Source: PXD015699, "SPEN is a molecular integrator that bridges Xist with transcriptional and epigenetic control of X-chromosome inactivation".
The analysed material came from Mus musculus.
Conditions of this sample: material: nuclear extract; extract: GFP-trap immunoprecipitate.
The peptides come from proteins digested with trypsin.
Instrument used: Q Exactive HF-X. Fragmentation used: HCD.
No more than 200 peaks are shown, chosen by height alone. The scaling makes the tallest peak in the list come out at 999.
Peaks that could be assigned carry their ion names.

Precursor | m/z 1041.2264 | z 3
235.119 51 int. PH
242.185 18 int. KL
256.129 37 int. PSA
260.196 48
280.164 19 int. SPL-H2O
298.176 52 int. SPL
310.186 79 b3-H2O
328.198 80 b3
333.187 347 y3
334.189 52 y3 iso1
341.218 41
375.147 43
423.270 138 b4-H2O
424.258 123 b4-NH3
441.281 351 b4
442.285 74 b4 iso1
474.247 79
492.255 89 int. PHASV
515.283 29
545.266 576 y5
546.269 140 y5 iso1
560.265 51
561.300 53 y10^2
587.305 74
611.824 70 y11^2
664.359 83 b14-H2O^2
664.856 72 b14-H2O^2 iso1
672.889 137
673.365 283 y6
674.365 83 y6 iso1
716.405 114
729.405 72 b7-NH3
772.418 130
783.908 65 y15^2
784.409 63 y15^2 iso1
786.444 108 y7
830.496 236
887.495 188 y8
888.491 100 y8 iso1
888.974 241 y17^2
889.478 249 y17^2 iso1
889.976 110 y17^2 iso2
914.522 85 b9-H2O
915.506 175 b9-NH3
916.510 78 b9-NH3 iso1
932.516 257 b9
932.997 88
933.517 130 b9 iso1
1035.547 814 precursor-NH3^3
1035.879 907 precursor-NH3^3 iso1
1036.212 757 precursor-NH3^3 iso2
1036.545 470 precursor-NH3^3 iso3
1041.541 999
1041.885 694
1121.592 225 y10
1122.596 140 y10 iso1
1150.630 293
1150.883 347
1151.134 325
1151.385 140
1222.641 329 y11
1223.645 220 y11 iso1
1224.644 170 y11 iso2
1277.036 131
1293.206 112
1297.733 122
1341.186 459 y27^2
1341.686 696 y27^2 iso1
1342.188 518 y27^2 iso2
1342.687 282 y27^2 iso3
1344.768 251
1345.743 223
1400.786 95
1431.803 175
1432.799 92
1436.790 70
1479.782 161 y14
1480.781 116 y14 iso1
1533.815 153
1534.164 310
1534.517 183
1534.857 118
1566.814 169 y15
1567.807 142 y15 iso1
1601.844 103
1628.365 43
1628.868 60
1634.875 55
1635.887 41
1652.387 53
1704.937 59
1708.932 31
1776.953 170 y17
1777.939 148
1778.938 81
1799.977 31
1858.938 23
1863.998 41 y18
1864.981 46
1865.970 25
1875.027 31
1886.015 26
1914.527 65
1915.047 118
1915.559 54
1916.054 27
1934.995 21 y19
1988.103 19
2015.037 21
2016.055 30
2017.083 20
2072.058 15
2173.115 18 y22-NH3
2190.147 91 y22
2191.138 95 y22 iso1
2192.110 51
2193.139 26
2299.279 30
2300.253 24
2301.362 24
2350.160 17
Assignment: QAKLPHASVPSAASPLSSGLTSFTLKPDGTR (confidence 0.99)
Precursor mass error: +0.2 ppm; Cleavages seen: 15 of 30; Order not shown by the fragments: Q1-K3, P5-V9, P10-A12, P15-L16, S18-L20, S22-F23, P27-D28, G29-R31